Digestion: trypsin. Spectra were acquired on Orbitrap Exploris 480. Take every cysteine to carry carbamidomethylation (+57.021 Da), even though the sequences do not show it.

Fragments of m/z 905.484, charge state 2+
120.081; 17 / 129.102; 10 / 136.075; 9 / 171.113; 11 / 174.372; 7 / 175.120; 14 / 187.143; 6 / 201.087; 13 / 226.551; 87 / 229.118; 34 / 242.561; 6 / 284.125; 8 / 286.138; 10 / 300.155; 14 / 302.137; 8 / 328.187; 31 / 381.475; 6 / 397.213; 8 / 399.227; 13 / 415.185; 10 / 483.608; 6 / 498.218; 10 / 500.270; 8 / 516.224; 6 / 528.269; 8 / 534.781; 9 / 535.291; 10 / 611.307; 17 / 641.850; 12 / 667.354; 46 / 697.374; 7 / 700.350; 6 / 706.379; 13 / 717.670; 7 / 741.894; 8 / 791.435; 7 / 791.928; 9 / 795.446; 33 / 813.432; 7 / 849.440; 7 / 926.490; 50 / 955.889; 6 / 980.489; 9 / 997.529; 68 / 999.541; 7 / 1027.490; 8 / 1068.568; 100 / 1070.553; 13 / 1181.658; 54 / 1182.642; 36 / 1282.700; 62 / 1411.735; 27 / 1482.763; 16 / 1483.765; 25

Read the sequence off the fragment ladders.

At charge 2+, a precursor m/z of 905.484 gives a neutral mass of 1808.953 Da.

y series, C-terminal end first, starting from the mass of water plus a proton (19.018):
y1 175.120: +156.102 = R
y? 667.354: +492.234 = an unresolved gap
y? 795.446: +128.092 = K
y? 926.490: +131.044 = M
y? 997.529: +71.039 = A
y? 1068.568: +71.039 = A
y? 1181.658: +113.090 = L/I
y? 1282.700: +101.042 = T
y? 1411.735: +129.035 = E
y? 1482.763: +71.028 = A
Difference between MH+ and the last y ion: 327.20 = an unresolved gap

Reading from the N-terminal end, the b series starts at a proton (1.007):
b2 229.118: +228.111 = possibly D + L/I, or E + V, or M + P
b3 328.187: +99.069 = V
b4 399.227: +71.040 = A
b5 528.269: +129.042 = E
b? 813.432: +285.163 = possibly E + R, or V + W

What the steps support is {228.111}VAETLAAMK{492.234}R; they leave the rest open. L is written for L/I.

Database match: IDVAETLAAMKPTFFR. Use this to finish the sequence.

The gap of 228.111 is ID, calculated 228.111.
The gap of 492.234 is PTFF, calculated 492.237.
Whole peptide: calculated 1808.949 Da, measured 1808.953.

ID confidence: 0.99
Peak labels:
ion	m/z
y9	1068.568
y8	997.529
y11	1282.700
y10	1181.658
y7	926.490
y5	667.354
b2	229.118
y6	795.446
b3	328.187
y12	1411.735
y13 isotope	1483.765
b6-18	611.307
imm(F)	120.081
y13	1482.763
y1	175.120
internal-VAE	300.155
internal-AE	201.087
b4	399.227
y12^2	706.379
y11^2	641.850
internal-VA	171.113
internal-DVAE	415.185
internal-DVA	286.138
y8-17	980.489
y9^2	534.781
b5	528.269
internal-AET	302.137
y13^2	741.894
internal-AET-18	284.125
a5	500.270
b8	813.432
y14^2	791.435
y12-18^2	697.374